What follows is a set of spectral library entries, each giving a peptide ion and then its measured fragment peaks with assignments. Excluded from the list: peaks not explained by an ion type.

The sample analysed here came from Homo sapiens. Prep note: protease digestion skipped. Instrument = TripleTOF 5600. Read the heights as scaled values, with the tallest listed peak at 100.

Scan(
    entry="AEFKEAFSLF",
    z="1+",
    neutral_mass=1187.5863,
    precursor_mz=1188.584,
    x=np.array([120.080, 201.086, 348.152, 387.203, 405.214, 476.246, 587.282, 605.289, 658.310, 676.327, 823.401, 841.440, 910.426, 995.513, 1005.494, 1023.514]),
    abundance=np.array([26, 100, 49, 25, 29, 58, 36, 80, 23, 78, 29, 13, 13, 14, 16, 14]),
    label=["imm(F)", "b2", "b3", "EFK-H2O internal", "EFK internal", "b4", "b5-H2O", "b5", "b6-H2O", "b6", "b7", "y7", "b8", "a9", "b9-H2O", "b9"]
)
Match confidence: high, 90%

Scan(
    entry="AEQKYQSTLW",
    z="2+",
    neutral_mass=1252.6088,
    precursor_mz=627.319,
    x=np.array([84.082, 86.098, 136.077, 159.090, 173.092, 201.086, 205.097, 257.160, 292.130, 318.182, 329.147, 457.245, 459.719, 506.260, 548.283, 602.289, 620.300, 748.357, 918.425, 925.491, 936.441, 1031.517, 1049.520, 1053.546]),
    abundance=np.array([7, 30, 9, 19, 27, 40, 100, 9, 11, 28, 17, 6, 9, 5, 5, 10, 12, 16, 14, 4, 19, 17, 22, 6]),
    label=["imm(K-NH3)", "imm(L/I)", "imm(Y)", "imm(W)", "a2", "b2", "y1", "QK internal", "YQ internal", "y2", "b3", "b4", "b8-H2O^2+", "y4", "QKYQ internal", "b5-H2O", "b5", "b6", "b8-H2O", "y7", "b8", "b9-H2O", "b9", "y8"]
)
Match confidence: very high, 99%

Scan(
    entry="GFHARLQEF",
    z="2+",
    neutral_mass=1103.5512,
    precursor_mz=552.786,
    x=np.array([110.074, 120.080, 166.085, 177.101, 277.118, 324.146, 342.155, 413.190, 544.276, 692.365, 745.391, 763.410, 810.426, 900.460, 911.476, 939.483, 1047.530, 1104.550]),
    abundance=np.array([44, 16, 12, 10, 13, 12, 24, 12, 13, 12, 14, 53, 56, 34, 13, 29, 12, 100]),
    label=["imm(H)", "imm(F)", "y1", "a2", "y2-H2O", "b3-H2O", "b3", "b4", "precursor-NH3^2+", "y5", "y6-H2O", "y6", "b7", "y7", "a8", "b8", "y8", "precursor"]
)
Match confidence: very high, 99%

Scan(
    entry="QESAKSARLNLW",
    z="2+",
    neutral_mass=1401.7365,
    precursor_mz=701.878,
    x=np.array([205.096, 240.097, 258.109, 315.179, 318.180, 591.320, 693.373, 772.439, 859.482, 987.574, 1058.594, 1067.545, 1068.543, 1145.628, 1198.674, 1402.744]),
    abundance=np.array([6, 14, 5, 4, 4, 8, 30, 5, 18, 10, 8, 9, 24, 29, 17, 100]),
    label=["y1", "b2-H2O", "b2", "SAR internal", "y2", "b11-NH3^2+", "precursor-NH3^2+", "y6", "y7", "y8", "y9", "b10-H2O", "b10-NH3", "y10", "b11", "precursor"]
)
Match confidence: very high, 99%

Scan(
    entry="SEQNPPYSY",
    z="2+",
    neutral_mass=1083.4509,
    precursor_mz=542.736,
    x=np.array([70.066, 136.075, 182.080, 251.104, 345.145, 529.223, 626.288, 636.265, 723.312, 740.323]),
    abundance=np.array([45, 19, 43, 51, 22, 48, 100, 51, 39, 20]),
    label=["imm(P)", "imm(Y)", "y1", "y2-H2O", "b3", "y4", "y5", "b6-NH3", "y6-NH3", "y6"]
)
Match confidence: high, 85%
Could also be: YSIFDNYY: very low, 5%